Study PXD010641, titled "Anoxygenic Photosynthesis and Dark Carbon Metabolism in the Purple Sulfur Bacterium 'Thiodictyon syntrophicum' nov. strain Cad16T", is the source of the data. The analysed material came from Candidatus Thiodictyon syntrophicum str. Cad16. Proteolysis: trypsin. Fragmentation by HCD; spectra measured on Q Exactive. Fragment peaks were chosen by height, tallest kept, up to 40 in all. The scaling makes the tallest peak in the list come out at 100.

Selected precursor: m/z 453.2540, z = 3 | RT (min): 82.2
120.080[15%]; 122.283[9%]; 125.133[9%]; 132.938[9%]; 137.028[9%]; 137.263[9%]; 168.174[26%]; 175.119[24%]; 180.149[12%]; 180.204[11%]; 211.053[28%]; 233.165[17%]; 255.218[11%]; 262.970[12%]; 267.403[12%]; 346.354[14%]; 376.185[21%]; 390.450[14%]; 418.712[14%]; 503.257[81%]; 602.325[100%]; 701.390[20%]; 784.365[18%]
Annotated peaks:
120.080,immonium F
175.119,y1
233.165,a2
376.185,b3
503.257,y4
602.325,y5
701.390,y6
First choice: LFDLPAVVEQAR
Posterior probability: 0.90
Not ruled out: none
Calculated monoisotopic mass: 1356.7402 Da
Mass error: +0.0 ppm
Intensity explained: 56%
Backbone bonds with an ion: 5 of 11
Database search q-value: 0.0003
Neutral mass: 1356.740 Da
Residues whose order the peaks leave open: L1-D3, L4-A6, E9-A11